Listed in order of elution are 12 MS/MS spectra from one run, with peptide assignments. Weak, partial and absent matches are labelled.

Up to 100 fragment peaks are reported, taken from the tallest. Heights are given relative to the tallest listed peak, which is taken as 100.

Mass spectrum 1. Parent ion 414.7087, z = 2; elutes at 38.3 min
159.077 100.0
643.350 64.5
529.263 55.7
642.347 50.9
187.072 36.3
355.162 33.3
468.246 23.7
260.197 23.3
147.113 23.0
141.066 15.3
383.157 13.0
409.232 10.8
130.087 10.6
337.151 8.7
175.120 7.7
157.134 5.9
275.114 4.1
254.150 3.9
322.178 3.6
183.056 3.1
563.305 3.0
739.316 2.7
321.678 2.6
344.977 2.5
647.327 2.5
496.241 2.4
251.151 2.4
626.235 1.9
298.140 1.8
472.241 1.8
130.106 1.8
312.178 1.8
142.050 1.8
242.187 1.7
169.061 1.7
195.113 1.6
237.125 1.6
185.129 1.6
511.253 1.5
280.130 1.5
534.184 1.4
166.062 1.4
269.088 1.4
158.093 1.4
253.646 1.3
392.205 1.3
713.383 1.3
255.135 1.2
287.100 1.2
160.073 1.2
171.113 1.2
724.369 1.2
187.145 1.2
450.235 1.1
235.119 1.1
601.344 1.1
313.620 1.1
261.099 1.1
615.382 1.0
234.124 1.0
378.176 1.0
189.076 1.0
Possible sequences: {"DALGN[Ammonia-loss]DIK": "likely"}
Precursor neutral mass: 827.403 Da
Matched peaks:
159.08 → a2
529.26 → y5
642.35 → y6
187.07 → b2
260.20 → y2
147.11 → y1
383.16 → int LGN[Ammonia-loss]D
130.09 → y1-NH3
157.13 → int AL-CO
321.68 → y6++
472.24 → y4
242.19 → y2-H2O
169.06 → b2-H2O
185.13 → int AL
511.25 → y5-H2O
713.38 → y7
171.11 → int LG

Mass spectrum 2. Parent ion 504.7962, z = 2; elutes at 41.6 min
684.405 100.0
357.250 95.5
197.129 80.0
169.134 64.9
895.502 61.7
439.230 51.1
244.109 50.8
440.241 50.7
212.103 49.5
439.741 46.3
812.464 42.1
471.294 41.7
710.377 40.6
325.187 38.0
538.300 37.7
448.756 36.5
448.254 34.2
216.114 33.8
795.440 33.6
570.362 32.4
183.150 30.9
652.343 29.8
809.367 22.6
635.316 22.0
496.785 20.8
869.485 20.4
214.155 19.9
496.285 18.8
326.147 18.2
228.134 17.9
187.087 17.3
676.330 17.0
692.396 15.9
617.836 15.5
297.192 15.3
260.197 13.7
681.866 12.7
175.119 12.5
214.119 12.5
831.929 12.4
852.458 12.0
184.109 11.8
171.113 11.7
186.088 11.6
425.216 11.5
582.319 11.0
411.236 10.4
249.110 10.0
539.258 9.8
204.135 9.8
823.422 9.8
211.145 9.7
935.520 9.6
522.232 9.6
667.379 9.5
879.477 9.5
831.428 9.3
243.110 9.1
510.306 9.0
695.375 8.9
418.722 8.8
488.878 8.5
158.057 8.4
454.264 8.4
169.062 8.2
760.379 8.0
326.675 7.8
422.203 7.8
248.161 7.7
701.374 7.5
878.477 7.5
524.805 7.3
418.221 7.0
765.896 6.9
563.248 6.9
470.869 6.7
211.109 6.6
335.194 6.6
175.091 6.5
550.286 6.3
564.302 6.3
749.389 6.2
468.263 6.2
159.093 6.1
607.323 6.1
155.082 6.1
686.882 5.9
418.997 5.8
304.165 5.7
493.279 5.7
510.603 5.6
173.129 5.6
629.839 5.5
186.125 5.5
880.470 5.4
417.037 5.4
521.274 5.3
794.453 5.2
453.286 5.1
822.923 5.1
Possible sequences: {"[Delta:H(2)C(2)]-IGQNVNPIK": "long shot"}
Precursor neutral mass: 1007.578 Da
Matched peaks:
684.41 → y6
357.25 → y3
197.13 → b2
169.13 → a2
439.23 → b4
212.10 → int NP
812.46 → y7
471.29 → y4
325.19 → b3
538.30 → b5
795.44 → y7-NH3
570.36 → y5
183.15 → int PI-CO
652.34 → b6
635.32 → b6-NH3
496.79 → parent-NH3++ iso1
869.49 → y8
496.29 → parent-NH3++
297.19 → a3
260.20 → y2
214.12 → int NV
852.46 → y8-NH3
184.11 → int NP-CO
186.09 → int GQ
425.22 → int NVNP
411.24 → a4
211.15 → int PI
667.38 → y6-NH3
243.11 → int QN
510.31 → a5
454.26 → y4-NH3
422.20 → b4-NH3
749.39 → b7
186.13 → int NV-CO
521.27 → b5-NH3
453.29 → y4-H2O

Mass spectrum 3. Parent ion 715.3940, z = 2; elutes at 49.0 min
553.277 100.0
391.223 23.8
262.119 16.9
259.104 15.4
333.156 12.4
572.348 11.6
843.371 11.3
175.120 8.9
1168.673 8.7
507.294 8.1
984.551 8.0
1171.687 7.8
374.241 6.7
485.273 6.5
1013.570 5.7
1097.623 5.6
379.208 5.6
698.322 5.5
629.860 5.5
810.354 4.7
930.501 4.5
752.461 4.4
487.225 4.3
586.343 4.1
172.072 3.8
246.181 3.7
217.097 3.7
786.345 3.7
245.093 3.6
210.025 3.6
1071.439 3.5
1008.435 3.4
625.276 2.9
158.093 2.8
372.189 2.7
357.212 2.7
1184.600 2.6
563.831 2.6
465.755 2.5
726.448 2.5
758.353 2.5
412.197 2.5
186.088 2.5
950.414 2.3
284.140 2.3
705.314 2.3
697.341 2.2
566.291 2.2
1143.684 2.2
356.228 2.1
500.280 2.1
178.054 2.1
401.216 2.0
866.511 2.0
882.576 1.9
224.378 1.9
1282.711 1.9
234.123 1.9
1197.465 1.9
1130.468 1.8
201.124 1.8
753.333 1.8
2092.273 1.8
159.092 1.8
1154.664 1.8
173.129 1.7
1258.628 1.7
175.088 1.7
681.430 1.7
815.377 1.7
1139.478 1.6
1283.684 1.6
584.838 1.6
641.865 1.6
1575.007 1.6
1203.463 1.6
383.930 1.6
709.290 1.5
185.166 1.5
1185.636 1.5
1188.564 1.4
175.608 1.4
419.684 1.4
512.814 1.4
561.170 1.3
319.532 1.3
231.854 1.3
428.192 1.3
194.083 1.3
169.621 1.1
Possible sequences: not identified
Precursor neutral mass: 1428.773 Da

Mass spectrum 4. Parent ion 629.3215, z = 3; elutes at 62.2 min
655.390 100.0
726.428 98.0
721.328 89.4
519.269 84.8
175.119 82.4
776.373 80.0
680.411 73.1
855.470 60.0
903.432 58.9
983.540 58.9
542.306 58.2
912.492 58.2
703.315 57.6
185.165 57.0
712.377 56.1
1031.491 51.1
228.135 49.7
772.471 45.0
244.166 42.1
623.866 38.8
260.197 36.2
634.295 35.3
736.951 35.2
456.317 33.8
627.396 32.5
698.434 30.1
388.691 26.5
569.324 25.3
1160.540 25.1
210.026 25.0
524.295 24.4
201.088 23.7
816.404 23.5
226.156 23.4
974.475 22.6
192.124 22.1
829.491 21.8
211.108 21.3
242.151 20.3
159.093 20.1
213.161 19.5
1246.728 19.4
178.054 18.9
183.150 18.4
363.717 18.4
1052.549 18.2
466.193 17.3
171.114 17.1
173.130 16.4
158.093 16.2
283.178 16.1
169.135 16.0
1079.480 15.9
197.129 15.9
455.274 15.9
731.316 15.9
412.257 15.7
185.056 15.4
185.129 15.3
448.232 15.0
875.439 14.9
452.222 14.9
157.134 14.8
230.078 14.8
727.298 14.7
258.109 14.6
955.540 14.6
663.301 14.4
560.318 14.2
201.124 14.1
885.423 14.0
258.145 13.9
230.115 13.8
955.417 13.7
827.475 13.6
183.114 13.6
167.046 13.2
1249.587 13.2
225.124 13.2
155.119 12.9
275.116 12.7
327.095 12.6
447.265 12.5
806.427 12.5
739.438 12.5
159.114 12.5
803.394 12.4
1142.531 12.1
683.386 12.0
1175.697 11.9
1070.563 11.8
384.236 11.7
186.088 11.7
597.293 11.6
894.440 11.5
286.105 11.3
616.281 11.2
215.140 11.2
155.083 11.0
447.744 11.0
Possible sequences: {"RVQASLAEGASLS[Dehydrated]DAWSR": "toss-up", "RVQASLAEGASLSD[Dehydrated]AWSR": "long shot"}
The doubt is over which residue is modified.
Precursor neutral mass: 1884.943 Da
Matched peaks for the first candidate:
655.39 → b6
726.43 → b7
519.27 → y4
175.12 → y1
855.47 → b8
903.43 → y8
542.31 → b5
912.49 → b9
703.32 → y6
1031.49 → y10
228.14 → int VQ
634.30 → y5
627.40 → a6
698.43 → a7
1160.54 → y11
524.30 → b5-H2O
201.09 → int AE
816.40 → y7
974.48 → y9
159.09 → W immonium
363.72 → b7++
1052.55 → b11-H2O
173.13 → int SL-CO
158.09 → y1-NH3
455.27 → b4
185.06 → int S[Dehydrated]D
185.13 → int LA
448.23 → y3
452.22 → y8++
157.13 → int LA-CO
258.11 → int AEG
201.12 → int SL
885.42 → y8-H2O
827.48 → a8
183.11 → int LS[Dehydrated]
167.05 → int S[Dehydrated]D-H2O
155.12 → int LS[Dehydrated]-CO
1142.53 → y11-H2O
1070.56 → b11
384.24 → b3
447.74 → b9-H2O++

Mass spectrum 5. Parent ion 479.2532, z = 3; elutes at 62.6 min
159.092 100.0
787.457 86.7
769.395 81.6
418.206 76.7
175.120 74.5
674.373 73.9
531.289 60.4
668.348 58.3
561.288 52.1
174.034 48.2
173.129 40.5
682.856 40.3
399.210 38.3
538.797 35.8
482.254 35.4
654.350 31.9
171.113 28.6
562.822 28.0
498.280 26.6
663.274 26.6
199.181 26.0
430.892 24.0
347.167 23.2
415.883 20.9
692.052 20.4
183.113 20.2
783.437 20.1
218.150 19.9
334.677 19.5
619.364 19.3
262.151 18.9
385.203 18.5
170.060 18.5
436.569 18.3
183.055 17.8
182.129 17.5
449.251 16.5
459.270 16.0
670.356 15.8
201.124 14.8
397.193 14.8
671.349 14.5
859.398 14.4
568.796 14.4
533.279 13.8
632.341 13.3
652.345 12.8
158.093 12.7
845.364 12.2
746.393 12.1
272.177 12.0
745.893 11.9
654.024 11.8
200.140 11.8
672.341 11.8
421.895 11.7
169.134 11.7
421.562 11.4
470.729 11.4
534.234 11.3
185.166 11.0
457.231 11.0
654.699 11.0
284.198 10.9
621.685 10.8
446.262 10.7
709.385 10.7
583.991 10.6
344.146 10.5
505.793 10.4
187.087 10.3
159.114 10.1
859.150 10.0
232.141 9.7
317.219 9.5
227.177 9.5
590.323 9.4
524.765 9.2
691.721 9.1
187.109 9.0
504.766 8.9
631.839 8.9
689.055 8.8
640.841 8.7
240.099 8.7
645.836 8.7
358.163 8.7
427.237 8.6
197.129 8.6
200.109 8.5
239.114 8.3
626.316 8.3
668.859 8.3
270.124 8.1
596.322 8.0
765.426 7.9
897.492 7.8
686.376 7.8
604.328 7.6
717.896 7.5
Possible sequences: {"AGE[Dehydrated]WLKTHLAGDR": "very likely"}
Theoretical neutral mass: 1434.7368 Da | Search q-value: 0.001 | Precursor neutral mass: 1434.738 Da
Matched peaks:
159.09 → W immonium
769.40 → y7
418.21 → y4
175.12 → y1
531.29 → y5
668.35 → y6
682.86 → y12++
654.35 → y11++
347.17 → y3
334.68 → y6++
385.20 → y7++
436.57 → y11+++
449.25 → y8++
158.09 → y1-NH3
505.79 → y9++
590.32 → y10-NH3++
240.10 → b3
645.84 → y11-NH3++
897.49 → y8

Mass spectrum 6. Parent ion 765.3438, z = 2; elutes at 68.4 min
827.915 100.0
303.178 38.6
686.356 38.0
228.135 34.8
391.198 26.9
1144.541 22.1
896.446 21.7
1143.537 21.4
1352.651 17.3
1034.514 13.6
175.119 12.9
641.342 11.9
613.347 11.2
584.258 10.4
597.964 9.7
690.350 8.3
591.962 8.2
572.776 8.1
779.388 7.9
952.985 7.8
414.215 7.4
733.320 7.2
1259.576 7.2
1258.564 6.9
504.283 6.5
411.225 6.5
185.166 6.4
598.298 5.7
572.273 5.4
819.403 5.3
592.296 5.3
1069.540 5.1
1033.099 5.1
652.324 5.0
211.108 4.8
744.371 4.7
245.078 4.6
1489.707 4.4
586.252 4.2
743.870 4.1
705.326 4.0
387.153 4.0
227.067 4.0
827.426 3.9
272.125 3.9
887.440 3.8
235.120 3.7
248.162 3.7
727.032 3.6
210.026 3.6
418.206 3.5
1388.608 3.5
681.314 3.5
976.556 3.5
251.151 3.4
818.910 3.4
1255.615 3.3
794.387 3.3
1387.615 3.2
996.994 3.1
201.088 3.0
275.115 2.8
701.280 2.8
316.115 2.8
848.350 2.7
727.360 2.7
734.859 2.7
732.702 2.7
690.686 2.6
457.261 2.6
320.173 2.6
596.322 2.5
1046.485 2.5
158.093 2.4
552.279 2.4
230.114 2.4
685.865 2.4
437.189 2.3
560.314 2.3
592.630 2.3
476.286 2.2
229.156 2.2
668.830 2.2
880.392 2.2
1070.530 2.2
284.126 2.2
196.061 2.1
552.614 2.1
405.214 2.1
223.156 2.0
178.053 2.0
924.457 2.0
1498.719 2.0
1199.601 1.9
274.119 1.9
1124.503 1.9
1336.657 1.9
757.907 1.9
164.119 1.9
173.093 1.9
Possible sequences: {"AAEDPEFET[Dehydrated]FYTK": "long shot", "AAEDPEFE[Dehydrated]TFYTK": "long shot"}
The doubt is over which residue is modified.
Precursor neutral mass: 1528.673 Da
Matched peaks for the first candidate:
1144.54 → y9 iso1
1143.54 → y9
1259.58 → y10 iso1
1258.56 → y10
411.23 → y3
572.27 → y9++
387.15 → b4
272.13 → b3
248.16 → y2
1388.61 → y11 iso1
1387.62 → y11
1046.49 → y8

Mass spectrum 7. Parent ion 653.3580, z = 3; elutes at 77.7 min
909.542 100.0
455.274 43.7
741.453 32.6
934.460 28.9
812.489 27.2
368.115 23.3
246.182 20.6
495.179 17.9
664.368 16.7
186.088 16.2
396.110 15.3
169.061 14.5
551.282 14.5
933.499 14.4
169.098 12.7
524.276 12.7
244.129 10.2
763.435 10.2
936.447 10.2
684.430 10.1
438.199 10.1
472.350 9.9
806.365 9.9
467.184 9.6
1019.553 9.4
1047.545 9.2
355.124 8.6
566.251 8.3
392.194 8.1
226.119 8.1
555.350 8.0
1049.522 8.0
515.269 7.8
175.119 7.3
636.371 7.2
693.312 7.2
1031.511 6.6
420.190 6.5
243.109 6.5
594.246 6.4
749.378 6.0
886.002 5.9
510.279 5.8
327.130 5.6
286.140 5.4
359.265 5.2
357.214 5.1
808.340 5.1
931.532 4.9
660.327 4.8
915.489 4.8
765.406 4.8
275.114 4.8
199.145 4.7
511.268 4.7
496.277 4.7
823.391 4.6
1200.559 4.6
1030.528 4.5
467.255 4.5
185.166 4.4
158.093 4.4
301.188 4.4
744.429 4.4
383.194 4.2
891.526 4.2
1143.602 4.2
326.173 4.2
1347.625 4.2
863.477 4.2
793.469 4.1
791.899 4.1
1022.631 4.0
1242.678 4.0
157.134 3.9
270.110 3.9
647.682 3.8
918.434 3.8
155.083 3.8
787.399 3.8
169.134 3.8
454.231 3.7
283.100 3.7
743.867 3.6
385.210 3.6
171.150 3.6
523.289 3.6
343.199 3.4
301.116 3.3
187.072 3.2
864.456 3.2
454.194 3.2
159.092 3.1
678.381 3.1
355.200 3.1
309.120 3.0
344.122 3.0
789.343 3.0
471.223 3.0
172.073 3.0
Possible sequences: {"ANGEVVVDKIPAGPDLIVK + an aluminium ion in place of three protons (+23.958 Da) (site open)": "very likely"}
Precursor neutral mass: 1957.052 Da
Matched peaks:
909.54 → y9
455.27 → y9++
741.45 → y7
812.49 → y8
368.12 → a4
246.18 → y2
495.18 → b5
186.09 → b2
396.11 → b4
169.06 → b2-NH3
551.28 → int PAGPDL
169.10 → int PA
244.13 → int DK
936.45 → b9
684.43 → y6
438.20 → int PAGPD
472.35 → y4
467.18 → a5
566.25 → a6
226.12 → int PAG
1049.52 → b10
693.31 → b7
1031.51 → b10-H2O
243.11 → b3
594.25 → b6
359.27 → y3
357.21 → int DKI
808.34 → b8
199.15 → int VV
158.09 → a2
383.19 → int GPDL
891.53 → y9-H2O
326.17 → int PDL
1022.63 → y10
270.11 → int GPD
647.68 → parent-NH3+++
918.43 → b9-H2O
155.08 → int GP
743.87 → b15++
171.15 → int VV-CO
343.20 → int VDK
172.07 → int NG

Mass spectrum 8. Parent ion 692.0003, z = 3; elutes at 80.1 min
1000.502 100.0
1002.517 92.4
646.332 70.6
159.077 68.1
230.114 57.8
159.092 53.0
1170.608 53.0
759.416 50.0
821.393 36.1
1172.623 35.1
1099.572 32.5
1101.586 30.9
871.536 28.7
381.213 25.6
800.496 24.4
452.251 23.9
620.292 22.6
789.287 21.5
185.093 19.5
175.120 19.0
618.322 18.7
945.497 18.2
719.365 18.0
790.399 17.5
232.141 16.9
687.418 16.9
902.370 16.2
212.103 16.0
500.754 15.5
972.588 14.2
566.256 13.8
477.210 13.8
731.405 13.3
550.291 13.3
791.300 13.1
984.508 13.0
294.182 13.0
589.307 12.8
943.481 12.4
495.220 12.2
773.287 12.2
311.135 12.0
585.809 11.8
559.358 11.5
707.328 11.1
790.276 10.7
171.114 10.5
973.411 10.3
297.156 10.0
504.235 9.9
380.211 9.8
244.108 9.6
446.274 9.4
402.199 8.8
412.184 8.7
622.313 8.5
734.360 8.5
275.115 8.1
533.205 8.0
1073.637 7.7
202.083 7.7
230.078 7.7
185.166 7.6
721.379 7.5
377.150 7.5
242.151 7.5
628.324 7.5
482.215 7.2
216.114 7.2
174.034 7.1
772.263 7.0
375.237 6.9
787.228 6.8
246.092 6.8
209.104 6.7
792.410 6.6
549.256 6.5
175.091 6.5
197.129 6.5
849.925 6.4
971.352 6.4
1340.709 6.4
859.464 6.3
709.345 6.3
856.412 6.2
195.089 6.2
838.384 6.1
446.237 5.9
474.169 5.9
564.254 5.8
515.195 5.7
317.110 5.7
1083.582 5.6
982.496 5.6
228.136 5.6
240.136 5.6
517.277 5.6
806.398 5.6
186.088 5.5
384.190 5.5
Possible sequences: {"TGAM[Oxidation]NSGD[Dehydrated]GIAVGWLGHASFK": "toss-up", "TGAM[Oxidation]NS[Dehydrated]GDGIAVGWLGHASFK": "long shot"}
The doubt is over which residue is modified.
Precursor neutral mass: 2072.979 Da
Matched peaks for the first candidate:
1002.52 → y9
646.33 → y6
159.08 → b2
230.11 → b3
159.09 → W immonium
759.42 → y7
1172.62 → y11
1101.59 → y10
381.21 → y3
452.25 → y4
789.29 → b9
945.50 → y8
902.37 → b10
212.10 → b3-H2O
984.51 → y9-H2O
294.18 → y2
589.31 → y5
171.11 → int GI
973.41 → b11
380.21 → y7++
244.11 → int GW
202.08 → int NS
377.15 → b4
242.15 → int GIA
628.32 → y6-H2O
216.11 → int GW-CO
772.26 → b9-NH3
209.10 → int HA
792.41 → y16++
195.09 → int GH
838.38 → b18-H2O++
474.17 → b5-NH3
1083.58 → y10-H2O
228.14 → int AVG

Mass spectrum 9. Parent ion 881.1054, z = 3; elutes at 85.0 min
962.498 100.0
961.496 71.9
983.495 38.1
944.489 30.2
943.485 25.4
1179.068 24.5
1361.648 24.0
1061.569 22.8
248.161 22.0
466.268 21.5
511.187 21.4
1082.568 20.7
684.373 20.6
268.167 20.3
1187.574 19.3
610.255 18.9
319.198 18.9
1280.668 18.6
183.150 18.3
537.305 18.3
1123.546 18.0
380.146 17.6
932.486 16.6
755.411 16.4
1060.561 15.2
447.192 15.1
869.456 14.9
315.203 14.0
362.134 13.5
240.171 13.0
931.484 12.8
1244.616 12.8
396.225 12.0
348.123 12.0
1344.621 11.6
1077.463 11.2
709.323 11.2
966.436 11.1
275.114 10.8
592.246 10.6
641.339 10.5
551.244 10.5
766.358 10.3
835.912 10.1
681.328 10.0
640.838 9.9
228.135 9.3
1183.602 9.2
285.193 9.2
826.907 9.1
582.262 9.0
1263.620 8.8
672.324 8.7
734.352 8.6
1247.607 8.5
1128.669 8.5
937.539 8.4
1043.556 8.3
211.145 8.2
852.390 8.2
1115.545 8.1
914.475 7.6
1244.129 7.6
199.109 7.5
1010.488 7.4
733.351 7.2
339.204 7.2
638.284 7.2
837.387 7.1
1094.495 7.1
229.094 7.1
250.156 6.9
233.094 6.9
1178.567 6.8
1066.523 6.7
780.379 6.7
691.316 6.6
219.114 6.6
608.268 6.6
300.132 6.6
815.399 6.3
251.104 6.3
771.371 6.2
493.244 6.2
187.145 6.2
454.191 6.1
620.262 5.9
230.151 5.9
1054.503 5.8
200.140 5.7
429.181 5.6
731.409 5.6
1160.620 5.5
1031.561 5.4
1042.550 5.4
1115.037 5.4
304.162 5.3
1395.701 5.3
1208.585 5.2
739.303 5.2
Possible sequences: {"GPIQNLDDH[Carbamidomethyl]LSNPTVNNAFAFATK": "toss-up", "GPIQNLDD[Carbamidomethyl]HLSNPTVNNAFAFATK": "long shot", "GPIQNLD[Carbamidomethyl]DHLSNPTVNNAFAFATK": "long shot"}
The doubt is over which residue is modified.
Precursor neutral mass: 2640.294 Da
Matched peaks for the first candidate:
983.50 → y9
1179.07 → y21-NH3++
1361.65 → b12
248.16 → y2
466.27 → y4
1082.57 → y10
684.37 → y6
268.17 → b3
1187.57 → y21++
319.20 → y3
1280.67 → y12
537.31 → y5
1123.55 → y20++
755.41 → y7
869.46 → y8
240.17 → a3
396.23 → b4
1344.62 → b12-NH3
641.34 → y12++ iso1
681.33 → b12++
640.84 → y12++
672.32 → b12-H2O++
1247.61 → b11
1115.55 → y20-NH3++ iso1
1244.13 → y22++
339.20 → int PIQ
250.16 → b3-H2O
1178.57 → y21-H2O++
1066.52 → y19++
780.38 → b14++
300.13 → int NNA
771.37 → b14-H2O++
493.24 → b5-NH3
230.15 → y2-H2O
1115.04 → y20-NH3++

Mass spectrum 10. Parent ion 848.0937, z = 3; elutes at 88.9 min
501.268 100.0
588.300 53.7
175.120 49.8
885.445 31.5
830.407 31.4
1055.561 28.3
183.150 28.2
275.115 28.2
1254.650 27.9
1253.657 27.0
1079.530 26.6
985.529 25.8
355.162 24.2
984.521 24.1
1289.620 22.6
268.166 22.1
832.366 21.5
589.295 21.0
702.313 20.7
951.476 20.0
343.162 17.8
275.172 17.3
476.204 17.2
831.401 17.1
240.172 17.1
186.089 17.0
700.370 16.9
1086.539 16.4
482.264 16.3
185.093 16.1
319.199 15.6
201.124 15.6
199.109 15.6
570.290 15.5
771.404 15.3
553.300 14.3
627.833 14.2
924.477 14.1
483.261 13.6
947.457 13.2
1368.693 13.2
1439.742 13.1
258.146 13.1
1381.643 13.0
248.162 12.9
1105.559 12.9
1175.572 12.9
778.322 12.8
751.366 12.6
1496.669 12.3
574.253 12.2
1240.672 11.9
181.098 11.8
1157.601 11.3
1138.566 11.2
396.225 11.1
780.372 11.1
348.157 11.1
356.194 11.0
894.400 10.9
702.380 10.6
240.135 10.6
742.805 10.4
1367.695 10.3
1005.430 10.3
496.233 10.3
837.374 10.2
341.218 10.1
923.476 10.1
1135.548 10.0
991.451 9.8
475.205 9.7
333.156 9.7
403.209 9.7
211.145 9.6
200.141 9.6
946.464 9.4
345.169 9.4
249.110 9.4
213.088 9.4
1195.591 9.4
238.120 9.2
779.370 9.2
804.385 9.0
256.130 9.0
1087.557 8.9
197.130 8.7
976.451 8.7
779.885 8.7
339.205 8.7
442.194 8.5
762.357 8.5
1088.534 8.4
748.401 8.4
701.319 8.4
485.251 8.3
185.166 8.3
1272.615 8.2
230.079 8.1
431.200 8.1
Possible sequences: {"GPIQN[Deamidated]LDDHLANPTAVNAFAYATK": "near certain"}
Theoretical neutral mass: 2541.2500 Da | Precursor neutral mass: 2541.259 Da
Matched peaks:
885.45 → y8
1055.56 → y10
1254.65 → y12 iso1
1253.66 → y12
985.53 → y9 iso1
984.52 → y9
1289.62 → b12
268.17 → b3
240.17 → a3
700.37 → y6
1086.54 → b10-H2O
482.26 → y4
319.20 → y3
570.29 → y11-NH3++
771.40 → y7
553.30 → y5
483.26 → int PTAVN
1368.69 → y13 iso1
248.16 → y2
1175.57 → b11
396.23 → b4
356.19 → int AVNA
1367.70 → y13
496.23 → b9++
837.37 → b8-NH3
991.45 → b9
333.16 → int NAF
779.89 → b15++
339.21 → int PIQ

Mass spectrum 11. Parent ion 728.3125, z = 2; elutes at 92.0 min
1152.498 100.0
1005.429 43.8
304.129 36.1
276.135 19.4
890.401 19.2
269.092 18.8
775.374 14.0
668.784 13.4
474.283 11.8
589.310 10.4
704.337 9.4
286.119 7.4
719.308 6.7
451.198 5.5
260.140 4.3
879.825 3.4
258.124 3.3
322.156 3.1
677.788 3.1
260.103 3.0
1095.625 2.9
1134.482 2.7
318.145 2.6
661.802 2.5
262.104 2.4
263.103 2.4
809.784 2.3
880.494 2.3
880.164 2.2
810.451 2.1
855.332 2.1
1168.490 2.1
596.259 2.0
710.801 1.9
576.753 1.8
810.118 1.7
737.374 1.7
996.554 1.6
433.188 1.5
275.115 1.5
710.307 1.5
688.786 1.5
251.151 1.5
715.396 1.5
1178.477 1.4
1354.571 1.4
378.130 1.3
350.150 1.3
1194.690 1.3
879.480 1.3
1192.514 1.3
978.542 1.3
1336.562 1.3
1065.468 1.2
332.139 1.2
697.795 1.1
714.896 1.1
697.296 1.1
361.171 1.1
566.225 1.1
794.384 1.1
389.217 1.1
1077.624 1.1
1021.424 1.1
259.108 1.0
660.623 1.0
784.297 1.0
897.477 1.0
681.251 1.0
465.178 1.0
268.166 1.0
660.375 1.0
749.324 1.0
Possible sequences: {"TW[Oxidation]FDDADDWLR": "very likely"}
Theoretical neutral mass: 1454.6103 Da | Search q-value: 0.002 | Precursor neutral mass: 1454.610 Da
Matched peaks:
1152.50 → y9
1005.43 → y8
304.13 → b2
276.14 → a2
890.40 → y7
775.37 → y6
668.78 → y10-H2O++
474.28 → y3
589.31 → y4
704.34 → y5
286.12 → b2-H2O
719.31 → parent-H2O++
451.20 → b3
322.16 → int W[Oxidation]F-CO
677.79 → y10++
1134.48 → y9-H2O
263.10 → int FD
576.75 → y9++
433.19 → b3-H2O
1354.57 → y10
378.13 → int FDD
350.15 → int W[Oxidation]F
1336.56 → y10-H2O
566.23 → b4
681.25 → b5
465.18 → int W[Oxidation]FD

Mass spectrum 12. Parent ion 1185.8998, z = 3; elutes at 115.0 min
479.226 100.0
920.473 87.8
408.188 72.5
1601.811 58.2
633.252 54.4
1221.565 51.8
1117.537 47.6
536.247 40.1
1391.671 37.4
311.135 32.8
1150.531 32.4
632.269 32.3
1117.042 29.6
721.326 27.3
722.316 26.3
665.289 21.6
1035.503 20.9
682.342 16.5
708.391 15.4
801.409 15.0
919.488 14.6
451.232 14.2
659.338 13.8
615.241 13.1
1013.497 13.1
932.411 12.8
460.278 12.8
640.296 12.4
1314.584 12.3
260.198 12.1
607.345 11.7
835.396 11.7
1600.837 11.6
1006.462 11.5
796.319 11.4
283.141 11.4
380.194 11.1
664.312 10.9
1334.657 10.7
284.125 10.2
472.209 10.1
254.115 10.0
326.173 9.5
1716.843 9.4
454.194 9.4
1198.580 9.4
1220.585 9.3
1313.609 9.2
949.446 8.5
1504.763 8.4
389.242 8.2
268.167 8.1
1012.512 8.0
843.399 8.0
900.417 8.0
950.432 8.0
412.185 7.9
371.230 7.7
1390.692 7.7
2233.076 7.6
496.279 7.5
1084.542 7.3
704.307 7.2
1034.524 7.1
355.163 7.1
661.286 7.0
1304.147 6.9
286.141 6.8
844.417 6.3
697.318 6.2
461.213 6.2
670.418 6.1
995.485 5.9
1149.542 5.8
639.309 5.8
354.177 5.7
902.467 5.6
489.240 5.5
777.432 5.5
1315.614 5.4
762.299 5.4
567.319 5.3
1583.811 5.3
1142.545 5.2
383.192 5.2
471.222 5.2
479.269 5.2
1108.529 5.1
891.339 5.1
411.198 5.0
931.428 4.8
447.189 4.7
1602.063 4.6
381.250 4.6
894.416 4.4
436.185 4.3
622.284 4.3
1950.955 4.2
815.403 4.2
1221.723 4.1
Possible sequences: {"VNGGPAGEGLD[Dehydrated]PLYPGESFDPLGLADDPDTFAELK": "likely", "VNGGPAGE[Dehydrated]GLDPLYPGESFDPLGLADDPDTFAELK": "long shot"}
The doubt is over which residue is modified.
Precursor neutral mass: 3554.678 Da
Matched peaks for the first candidate:
479.23 → b6-NH3
920.47 → y8
408.19 → b5-NH3
1601.81 → y15
633.25 → int PGESFD
1221.57 → y11
1117.54 → y21++
536.25 → b7-NH3
1391.67 → y13
311.14 → b4-NH3
1150.53 → y10
721.33 → b9-H2O
722.32 → b9-NH3
665.29 → b8-NH3
1035.50 → y9
708.39 → y6
801.41 → y15++
932.41 → b11-NH3
460.28 → y4
260.20 → y2
607.35 → y5
835.40 → b10-NH3
283.14 → int GGPA
664.31 → b8-H2O
1334.66 → y12
284.13 → int PGE
254.12 → b3-NH3
326.17 → int DPL
1716.84 → y16
949.45 → b11
1504.76 → y14
389.24 → y3
268.17 → int PLG
412.19 → int PAGEG
371.23 → y3-H2O
355.16 → int PAGE
661.29 → int PDTFAE
1304.15 → y24++
902.47 → y8-H2O
567.32 → int PLGLAD
1583.81 → y15-H2O
1142.55 → b13-NH3
383.19 → int DPLG
471.22 → int D[Dehydrated]PLY
1108.53 → y21-H2O++
931.43 → b11-H2O
447.19 → int YPGE
381.25 → int PLGL
1950.96 → y18

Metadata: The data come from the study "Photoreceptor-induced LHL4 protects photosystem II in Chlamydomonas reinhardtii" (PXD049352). The material is from Chlamydomonas reinhardtii. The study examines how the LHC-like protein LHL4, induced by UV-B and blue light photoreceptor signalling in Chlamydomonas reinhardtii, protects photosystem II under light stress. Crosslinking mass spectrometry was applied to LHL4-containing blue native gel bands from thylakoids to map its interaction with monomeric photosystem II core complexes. Proteolysis was carried out with trypsin. The spectra were recorded on Orbitrap Exploris 480.